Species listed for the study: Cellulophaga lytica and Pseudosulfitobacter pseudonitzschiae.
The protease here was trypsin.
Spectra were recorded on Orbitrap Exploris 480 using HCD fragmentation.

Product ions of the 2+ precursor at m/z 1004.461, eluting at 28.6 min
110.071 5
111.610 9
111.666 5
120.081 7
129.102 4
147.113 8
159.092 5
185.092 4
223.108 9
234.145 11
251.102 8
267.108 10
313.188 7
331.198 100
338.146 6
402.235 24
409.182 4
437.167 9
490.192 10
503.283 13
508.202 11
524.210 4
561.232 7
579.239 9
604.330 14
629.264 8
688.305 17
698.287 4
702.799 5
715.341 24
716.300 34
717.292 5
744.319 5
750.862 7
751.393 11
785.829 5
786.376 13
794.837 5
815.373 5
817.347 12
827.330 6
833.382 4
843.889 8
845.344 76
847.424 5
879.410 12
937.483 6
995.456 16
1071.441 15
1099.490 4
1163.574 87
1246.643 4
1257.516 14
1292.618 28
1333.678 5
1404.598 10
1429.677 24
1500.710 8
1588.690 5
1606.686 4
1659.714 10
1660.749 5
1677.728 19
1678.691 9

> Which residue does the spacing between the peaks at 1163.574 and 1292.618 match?
Spacing 129.044 -> glutamate (E), residue mass 129.043.

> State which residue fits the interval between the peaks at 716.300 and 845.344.
The spacing of 129.044 matches glutamate (E), whose residue mass is 129.043.

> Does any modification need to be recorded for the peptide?
No.

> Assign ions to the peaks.
110.071 [immonium H] | 120.081 [immonium F] | 129.102 [y1-H2O] | 147.113 [y1] | 159.092 [immonium W] | 185.092 [internal PS] | 223.108 [a2] | 234.145 [y2] | 251.102 [b2] | 267.108 [internal HE] | 313.188 [y3-H2O] | 331.198 [y3] | 338.146 [internal AHE] | 402.235 [y4] | 409.182 [internal AAHE] | 437.167 [b4] | 490.192 [b5-H2O] | 503.283 [y5] | 508.202 [b5] | 561.232 [b6-H2O] | 579.239 [b6] | 604.330 [y6] | 629.264 [b11++] | 688.305 [a7] | 698.287 [b7-H2O] | 702.799 [b12++] | 715.341 [y12++] | 716.300 [b7] | 744.319 [b13-H2O++] | 750.862 [y13++] | 751.393 [y7] | 786.376 [y14++] | 794.837 [b14-H2O++] | 817.347 [a8] | 827.330 [b8-H2O] | 843.889 [y15++] | 845.344 [b8] | 879.410 [y16++] | 937.483 [y8] | 995.456 [precursor-H2O++] | 1071.441 [b10] | 1163.574 [y10] | 1257.516 [b11] | 1292.618 [y11] | 1404.598 [b12] | 1429.677 [y12] | 1500.710 [y13] | 1606.686 [b14] | 1659.714 [b15-H2O] | 1677.728 [b15]

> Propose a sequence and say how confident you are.
SYADAAHEPEWFTTAPSK
How sure: 0.99
Not ruled out: nothing close